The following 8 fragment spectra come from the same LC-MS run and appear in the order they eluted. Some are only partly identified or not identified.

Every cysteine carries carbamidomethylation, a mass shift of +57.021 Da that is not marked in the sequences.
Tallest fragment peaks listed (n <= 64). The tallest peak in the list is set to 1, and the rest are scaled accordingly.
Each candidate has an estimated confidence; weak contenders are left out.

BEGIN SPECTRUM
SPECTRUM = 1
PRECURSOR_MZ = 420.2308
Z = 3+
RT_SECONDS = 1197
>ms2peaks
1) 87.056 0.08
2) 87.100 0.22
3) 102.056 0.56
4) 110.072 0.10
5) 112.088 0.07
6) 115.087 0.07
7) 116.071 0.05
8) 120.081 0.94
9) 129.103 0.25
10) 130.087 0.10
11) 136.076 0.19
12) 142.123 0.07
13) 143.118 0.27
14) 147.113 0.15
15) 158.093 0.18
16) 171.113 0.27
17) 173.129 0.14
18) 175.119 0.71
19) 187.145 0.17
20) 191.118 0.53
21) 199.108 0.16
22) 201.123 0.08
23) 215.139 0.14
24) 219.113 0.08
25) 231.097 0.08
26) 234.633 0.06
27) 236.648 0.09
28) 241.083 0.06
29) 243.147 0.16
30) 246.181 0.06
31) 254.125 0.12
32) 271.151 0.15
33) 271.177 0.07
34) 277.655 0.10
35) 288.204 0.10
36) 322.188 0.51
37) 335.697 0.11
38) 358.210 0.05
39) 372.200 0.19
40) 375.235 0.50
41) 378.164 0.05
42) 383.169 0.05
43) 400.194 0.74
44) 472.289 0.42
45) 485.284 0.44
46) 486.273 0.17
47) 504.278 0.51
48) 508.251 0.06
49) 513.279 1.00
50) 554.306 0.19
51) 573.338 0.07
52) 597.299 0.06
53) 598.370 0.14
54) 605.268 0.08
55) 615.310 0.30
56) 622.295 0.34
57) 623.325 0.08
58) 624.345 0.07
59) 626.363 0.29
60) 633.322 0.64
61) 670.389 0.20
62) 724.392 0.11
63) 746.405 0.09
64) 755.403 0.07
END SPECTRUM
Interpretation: NREILEESLR, probability 0.99
Bonds covered: 8 of 9 | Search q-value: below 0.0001 | Protein's organism: Mus musculus | Residues the ladder does not order: N1-R2
Assigned peaks:
a1: 87.06
imm(E): 102.06
imm(R-NH3): 112.09
y1-NH3: 158.09
internal SL-CO: 173.13
y1: 175.12
internal SL: 201.12
b2-NH3: 254.13
b2: 271.15
y2-NH3: 271.18
y2: 288.20
y3-NH3: 358.21
a3: 372.20
y3: 375.24
b3-NH3: 383.17
b3: 400.19
a4: 485.28
y4: 504.28
b4: 513.28
a5: 598.37
y5-H2O: 615.31
b5: 626.36
y5: 633.32
y6: 746.41
b6: 755.40

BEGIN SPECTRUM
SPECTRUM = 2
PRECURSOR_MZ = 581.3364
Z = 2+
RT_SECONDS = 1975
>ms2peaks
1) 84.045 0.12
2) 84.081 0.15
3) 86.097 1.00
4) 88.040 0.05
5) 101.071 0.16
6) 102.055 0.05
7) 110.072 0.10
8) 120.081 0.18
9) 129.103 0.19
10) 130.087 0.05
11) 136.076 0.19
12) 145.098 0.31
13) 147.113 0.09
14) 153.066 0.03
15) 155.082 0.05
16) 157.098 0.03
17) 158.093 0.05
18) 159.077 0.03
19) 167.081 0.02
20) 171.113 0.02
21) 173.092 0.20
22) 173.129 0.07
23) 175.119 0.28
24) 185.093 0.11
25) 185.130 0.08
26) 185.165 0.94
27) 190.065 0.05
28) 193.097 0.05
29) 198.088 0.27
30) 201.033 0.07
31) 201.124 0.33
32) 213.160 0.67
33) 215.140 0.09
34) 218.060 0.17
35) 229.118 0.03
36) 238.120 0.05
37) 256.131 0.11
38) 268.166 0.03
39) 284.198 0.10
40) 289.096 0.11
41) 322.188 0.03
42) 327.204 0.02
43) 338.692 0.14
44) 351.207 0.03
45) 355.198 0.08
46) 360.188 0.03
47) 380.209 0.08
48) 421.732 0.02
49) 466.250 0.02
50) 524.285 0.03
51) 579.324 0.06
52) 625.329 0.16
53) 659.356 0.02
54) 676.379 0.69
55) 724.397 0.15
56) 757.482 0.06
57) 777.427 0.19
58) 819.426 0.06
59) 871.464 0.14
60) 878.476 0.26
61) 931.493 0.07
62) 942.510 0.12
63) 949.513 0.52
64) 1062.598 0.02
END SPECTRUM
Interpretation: VLATTPSAVFR, probability 0.99
Bonds covered: 8 of 10 | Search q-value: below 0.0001 | Protein's organism: Mus musculus | Residues the ladder does not order: S7-V9
Assigned peaks:
imm(L/I): 86.10
imm(F): 120.08
internal AT-CO: 145.10
internal AT-H2O: 155.08
internal PS-CO: 157.10
y1-NH3: 158.09
internal SA: 159.08
internal PS-H2O: 167.08
internal AV: 171.11
internal AT: 173.09
y1: 175.12
internal PS: 185.09
internal LA: 185.13
a2: 185.17
b2: 213.16
internal PSA-H2O: 238.12
internal PSA: 256.13
b3: 284.20
y2: 322.19
y6^2: 338.69
internal PSAV: 355.20
y7-H2O^2: 380.21
y9-H2O^2: 466.25
y5: 579.32
y6-NH3: 659.36
y6: 676.38
y7: 777.43
y8: 878.48
y9: 949.51
y10: 1062.60

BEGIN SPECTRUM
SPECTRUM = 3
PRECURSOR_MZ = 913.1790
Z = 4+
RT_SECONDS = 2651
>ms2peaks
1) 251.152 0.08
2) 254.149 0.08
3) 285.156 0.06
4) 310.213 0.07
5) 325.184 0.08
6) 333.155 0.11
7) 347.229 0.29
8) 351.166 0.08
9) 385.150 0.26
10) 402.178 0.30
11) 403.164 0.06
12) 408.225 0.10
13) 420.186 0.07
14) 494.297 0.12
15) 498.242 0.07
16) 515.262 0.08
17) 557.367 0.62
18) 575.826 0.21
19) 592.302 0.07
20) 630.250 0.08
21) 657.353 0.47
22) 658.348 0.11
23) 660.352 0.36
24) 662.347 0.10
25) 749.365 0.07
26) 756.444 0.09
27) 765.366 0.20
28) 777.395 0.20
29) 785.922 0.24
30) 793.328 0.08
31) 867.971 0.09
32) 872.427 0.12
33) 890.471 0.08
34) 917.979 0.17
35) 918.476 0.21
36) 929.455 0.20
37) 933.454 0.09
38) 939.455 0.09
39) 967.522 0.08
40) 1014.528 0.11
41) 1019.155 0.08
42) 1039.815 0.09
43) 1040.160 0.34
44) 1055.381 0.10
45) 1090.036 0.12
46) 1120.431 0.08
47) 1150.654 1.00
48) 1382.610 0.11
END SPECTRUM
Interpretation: ANFSLPEKCDYM[Oxidation]DEVTYGELEKEEAQPIVTK, probability 0.90
Bonds covered: 8 of 30 | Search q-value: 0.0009 | Protein's organism: Mus musculus | Residues the ladder does not order: A1-F3, P6-E14, T16-Y17, G18-Q26, P27-I28, V29-K31
Assigned peaks:
internal PIV: 310.21
b3: 333.16
y3: 347.23
b4-H2O: 402.18
b4-NH3: 403.16
b4: 420.19
b5-H2O: 515.26
y5: 557.37
y14-NH3^2: 777.40
y14^2: 785.92
y16^2: 917.98
y16^2 iso1: 918.48
y17^2: 967.52
y26^3: 1039.82

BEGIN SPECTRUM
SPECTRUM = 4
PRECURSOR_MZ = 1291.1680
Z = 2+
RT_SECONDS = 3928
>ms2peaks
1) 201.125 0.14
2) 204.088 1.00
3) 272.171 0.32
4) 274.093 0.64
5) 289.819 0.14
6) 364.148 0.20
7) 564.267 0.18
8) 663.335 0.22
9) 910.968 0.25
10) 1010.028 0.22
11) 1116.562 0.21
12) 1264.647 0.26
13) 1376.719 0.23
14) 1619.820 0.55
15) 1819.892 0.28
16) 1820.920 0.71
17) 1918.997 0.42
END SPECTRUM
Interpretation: SLFTDVVAEKDLFHCVSFTLPR, probability 0.90
Bonds covered: 8 of 21 | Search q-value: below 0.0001 | Protein's organism: Bos taurus | Residues the ladder does not order: S1-L2, F3-D5, A8-E9, K10-D11, L12-F13, H14-L20, P21-R22
Assigned peaks:
b2: 201.13
y2: 272.17
internal FTD: 364.15
b5: 564.27
b6: 663.34
y9: 1116.56
y11: 1376.72
y13: 1619.82
y15: 1819.89
y16: 1919.00

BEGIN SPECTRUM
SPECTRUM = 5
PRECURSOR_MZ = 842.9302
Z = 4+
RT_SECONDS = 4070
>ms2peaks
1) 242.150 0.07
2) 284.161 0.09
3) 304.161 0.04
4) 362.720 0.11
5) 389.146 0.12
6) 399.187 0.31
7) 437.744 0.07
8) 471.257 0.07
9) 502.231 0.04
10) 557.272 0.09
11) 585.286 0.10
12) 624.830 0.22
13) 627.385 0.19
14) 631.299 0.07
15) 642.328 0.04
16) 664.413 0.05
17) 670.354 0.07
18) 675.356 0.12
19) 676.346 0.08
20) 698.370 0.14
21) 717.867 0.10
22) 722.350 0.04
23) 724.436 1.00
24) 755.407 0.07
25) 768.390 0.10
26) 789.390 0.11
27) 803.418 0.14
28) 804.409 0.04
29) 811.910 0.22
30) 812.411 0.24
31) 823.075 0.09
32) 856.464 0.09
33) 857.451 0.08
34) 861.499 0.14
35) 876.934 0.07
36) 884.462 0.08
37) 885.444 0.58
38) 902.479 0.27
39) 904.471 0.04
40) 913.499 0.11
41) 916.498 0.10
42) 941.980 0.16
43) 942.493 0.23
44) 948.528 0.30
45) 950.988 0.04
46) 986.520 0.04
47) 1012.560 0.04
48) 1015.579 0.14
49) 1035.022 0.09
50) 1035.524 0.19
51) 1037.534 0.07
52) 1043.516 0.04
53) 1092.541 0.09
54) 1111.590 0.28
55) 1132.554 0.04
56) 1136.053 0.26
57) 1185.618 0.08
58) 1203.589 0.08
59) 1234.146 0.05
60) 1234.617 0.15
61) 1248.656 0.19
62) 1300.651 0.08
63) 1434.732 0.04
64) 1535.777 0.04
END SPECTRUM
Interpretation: LNKDNLGFPVSDWLFSTWHYSHPPLLER, probability 0.99
Bonds covered: 18 of 27 | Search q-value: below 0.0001 | Protein's organism: Mus musculus | Residues the ladder does not order: L1-D4, N5-G7, P9-V10, P24-L26, E27-R28
Assigned peaks:
internal PVS: 284.16
y2: 304.16
y6^2: 362.72
internal SDW: 389.15
internal PVSD: 399.19
b4: 471.26
internal SDWL: 502.23
y10^2: 624.83
y5: 627.39
b12-NH3^2: 642.33
y11^2: 717.87
y6: 724.44
b7: 755.41
y12^2: 768.39
y13^2: 811.91
y13^2 iso1: 812.41
y20^3: 823.08
y7: 861.50
y14-NH3^2: 876.93
b8-H2O: 884.46
y14^2: 885.44
b8: 902.48
y15^2: 941.98
y8: 948.53
y16^2: 1035.02
y16^2 iso1: 1035.52
y17^2: 1092.54
y9: 1111.59
y18^2: 1136.05
b11: 1185.62
y10: 1248.66
b12: 1300.65
y11: 1434.73
y12: 1535.78

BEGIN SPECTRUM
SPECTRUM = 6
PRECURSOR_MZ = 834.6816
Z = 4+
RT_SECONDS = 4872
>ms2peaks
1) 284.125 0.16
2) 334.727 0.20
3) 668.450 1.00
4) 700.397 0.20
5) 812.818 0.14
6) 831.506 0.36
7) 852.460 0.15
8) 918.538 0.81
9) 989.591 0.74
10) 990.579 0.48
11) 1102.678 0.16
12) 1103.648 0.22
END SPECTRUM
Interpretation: DSVNPGVMVLLSCGALSSTCGQLASYPLALVR, probability 0.60
Assigned peaks:
b3-H2O: 284.13
y6^2: 334.73
y6: 668.45
y7: 831.51
y8: 918.54
y9: 989.59
y10: 1102.68

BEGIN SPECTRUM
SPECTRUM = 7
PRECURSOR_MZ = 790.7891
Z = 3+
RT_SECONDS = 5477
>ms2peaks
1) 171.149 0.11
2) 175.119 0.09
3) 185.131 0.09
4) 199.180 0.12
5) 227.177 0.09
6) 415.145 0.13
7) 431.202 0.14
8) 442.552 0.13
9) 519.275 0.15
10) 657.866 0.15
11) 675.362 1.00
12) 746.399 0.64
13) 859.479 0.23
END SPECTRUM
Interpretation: VVPFSHYAGTLLLLLAGVACLR, probability 0.60
Assigned peaks:
a2: 171.15
y1: 175.12
internal LA: 185.13
internal LL-CO: 199.18
internal LL: 227.18
y3-NH3: 431.20
y4: 519.28
y6: 675.36
y7: 746.40
y8: 859.48

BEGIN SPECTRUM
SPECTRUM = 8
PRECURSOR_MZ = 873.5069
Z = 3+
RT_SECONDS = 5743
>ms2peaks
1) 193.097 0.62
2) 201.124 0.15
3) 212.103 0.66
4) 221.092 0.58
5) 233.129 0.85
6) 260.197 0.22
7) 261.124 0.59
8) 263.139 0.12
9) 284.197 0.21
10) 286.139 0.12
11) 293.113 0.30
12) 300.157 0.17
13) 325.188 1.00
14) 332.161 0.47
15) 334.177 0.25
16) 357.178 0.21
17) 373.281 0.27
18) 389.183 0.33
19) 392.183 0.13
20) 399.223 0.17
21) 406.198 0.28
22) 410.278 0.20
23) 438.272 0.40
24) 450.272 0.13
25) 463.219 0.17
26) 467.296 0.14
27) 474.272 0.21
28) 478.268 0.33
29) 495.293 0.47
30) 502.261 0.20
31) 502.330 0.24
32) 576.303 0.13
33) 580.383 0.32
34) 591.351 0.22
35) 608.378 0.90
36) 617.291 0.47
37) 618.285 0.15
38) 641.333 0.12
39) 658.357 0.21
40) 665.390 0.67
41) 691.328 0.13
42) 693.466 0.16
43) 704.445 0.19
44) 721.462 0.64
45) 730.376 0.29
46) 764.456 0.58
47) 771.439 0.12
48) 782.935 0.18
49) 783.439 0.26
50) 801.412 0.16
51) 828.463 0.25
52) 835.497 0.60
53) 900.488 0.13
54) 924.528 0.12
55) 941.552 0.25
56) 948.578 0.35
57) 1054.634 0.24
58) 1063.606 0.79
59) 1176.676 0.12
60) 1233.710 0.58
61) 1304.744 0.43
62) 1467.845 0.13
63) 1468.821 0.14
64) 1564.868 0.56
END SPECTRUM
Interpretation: GYIPNLLGIIPYAGIDLAVYELLK, probability 0.99
Bonds covered: 18 of 23 | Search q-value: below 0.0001 | Protein's organism: Mus musculus | Residues the ladder does not order: G1-Y2, P4-L6, P11-Y12, L23-K24
Assigned peaks:
a2: 193.10
internal PN: 212.10
b2: 221.09
internal PY-CO: 233.13
y2: 260.20
internal PY: 261.12
internal VY: 263.14
internal LLG: 284.20
internal GID: 286.14
internal YE: 293.11
internal DLA: 300.16
internal IPN: 325.19
internal PYA: 332.16
b3: 334.18
internal AGID: 357.18
y3: 373.28
internal PYAG: 389.18
internal VYE: 392.18
internal GIDL: 399.22
internal YEL: 406.20
internal IPNL: 438.27
internal AVYE: 463.22
internal PNLLG: 495.29
y4: 502.33
internal PNLLGI: 608.38
internal PYAGID: 617.29
b6-NH3: 641.33
b6: 658.36
y5: 665.39
y6: 764.46
b7: 771.44
y14^2: 782.94
y14^2 iso1: 783.44
b8: 828.46
y7: 835.50
y17^2: 924.53
b9: 941.55
y8: 948.58
b10: 1054.63
y9: 1063.61
y10: 1176.68
y11: 1233.71
y12: 1304.74
y14: 1564.87

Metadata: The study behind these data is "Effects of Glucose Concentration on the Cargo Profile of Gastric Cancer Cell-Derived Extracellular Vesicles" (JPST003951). The sample derives from Mus musculus. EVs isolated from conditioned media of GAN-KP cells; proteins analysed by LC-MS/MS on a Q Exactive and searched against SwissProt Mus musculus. Sample details: strain: GAN-KP gastric cancer cells; material: extracellular vesicles from conditioned medium. Protease for the digest: trypsin. Recorded on Q Exactive.